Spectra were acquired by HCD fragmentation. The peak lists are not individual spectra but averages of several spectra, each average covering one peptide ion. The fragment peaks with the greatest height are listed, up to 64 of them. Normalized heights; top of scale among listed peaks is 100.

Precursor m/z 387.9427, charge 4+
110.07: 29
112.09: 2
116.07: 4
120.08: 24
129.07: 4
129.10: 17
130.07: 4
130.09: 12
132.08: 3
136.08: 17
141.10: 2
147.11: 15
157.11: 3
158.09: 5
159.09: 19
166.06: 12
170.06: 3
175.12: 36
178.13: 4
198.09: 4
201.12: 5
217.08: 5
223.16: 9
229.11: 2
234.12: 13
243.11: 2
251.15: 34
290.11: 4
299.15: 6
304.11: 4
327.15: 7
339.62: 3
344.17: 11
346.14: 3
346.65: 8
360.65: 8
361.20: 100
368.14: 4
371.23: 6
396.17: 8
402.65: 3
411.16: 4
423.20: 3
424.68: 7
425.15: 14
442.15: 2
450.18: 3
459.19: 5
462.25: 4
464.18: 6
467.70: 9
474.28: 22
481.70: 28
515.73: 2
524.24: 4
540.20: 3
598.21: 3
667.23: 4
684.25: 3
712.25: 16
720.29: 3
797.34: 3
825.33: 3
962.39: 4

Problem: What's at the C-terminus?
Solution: Arginine, i.e. R.

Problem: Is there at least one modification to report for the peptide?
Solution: Yes, it is modified: carbamidomethylation on C5.

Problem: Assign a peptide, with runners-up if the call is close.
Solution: LHGDC[Carbamidomethyl]HAGNILWR, probability 99%

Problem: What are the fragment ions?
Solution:
  361.20 y2
  175.12 y1
  251.15 b2
  110.07 imm. H
  481.70 b9 2+
  474.28 y3
  159.09 imm. W
  344.17 y2-NH3
  223.16 a2
  396.17 b7 2+
  360.65 b6 2+
  424.68 b8 2+
  158.09 y1-NH3
  962.39 b9
  129.07 int AG
  720.29 b6
  423.20 b4
  157.11 y1-H2O
  243.11 int AGN
  112.09 imm. R-NH3

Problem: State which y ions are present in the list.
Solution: y1, y2 and y3.